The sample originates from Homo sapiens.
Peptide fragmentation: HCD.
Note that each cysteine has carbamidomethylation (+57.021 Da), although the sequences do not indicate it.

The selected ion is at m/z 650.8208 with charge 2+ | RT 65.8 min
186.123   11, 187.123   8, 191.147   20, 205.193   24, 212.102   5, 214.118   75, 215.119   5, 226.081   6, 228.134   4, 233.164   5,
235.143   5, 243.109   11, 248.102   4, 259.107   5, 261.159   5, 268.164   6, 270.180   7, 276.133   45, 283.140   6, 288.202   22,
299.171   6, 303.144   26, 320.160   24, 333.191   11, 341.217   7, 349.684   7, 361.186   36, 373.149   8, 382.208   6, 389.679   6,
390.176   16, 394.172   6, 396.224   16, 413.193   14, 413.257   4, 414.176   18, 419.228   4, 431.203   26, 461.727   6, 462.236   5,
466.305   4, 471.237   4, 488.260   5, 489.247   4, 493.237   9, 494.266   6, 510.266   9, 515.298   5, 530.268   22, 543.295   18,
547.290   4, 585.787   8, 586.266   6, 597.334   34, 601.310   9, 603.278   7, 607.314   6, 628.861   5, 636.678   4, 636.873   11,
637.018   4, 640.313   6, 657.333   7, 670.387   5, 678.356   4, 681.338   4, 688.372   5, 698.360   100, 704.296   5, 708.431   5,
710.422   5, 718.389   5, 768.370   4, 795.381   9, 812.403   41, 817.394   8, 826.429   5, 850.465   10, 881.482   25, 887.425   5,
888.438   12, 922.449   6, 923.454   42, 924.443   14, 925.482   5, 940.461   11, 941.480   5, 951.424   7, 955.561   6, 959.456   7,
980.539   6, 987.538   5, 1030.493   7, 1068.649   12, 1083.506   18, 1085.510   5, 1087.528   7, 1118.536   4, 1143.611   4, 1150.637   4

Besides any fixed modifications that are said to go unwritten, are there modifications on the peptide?
Yes, it has carbamylation on the N-terminus.

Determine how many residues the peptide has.
Length: 11 residues.

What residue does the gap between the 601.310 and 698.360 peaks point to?
Gap: 97.050 | Match: proline (P) | Residue mass: 97.053

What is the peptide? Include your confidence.
  [+43.0058]-GLFQNPAVQFH: very high

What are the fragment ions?
- 186.123: a2
- 212.102: int(NP)
- 214.118: b2
- 215.119: b2+i
- 228.134: int(VQ)
- 233.164: int(LF-CO)
- 243.109: int(QN)
- 261.159: int(LF)
- 268.164: int(PAV)
- 276.133: int(FQ)
- 283.140: int(NPA)
- 299.171: int(AVQ)
- 303.144: y2
- 333.191: a3
- 349.684: y6²⁺
- 361.186: b3
- 382.208: int(NPAV)
- 390.176: int(FQN)
- 396.224: int(PAVQ)
- 413.193: y3-H2O
- 414.176: y3-NH3
- 431.203: y3
- 471.237: b4-H2O
- 489.247: b4
- 530.268: y4
- 543.295: int(PAVQF)
- 586.266: b5-NH3
- 601.310: y5
- 681.338: y6-NH3
- 698.360: y6
- 795.381: y7-NH3
- 812.403: y7
- 940.461: y8
- 1087.528: y9

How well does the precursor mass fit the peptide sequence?
The m/z calculates to 650.8253, so the error is -6.9 ppm.

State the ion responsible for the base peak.
m/z 698.360: y6, the last 6 residues (PAVQFH), charge 1+.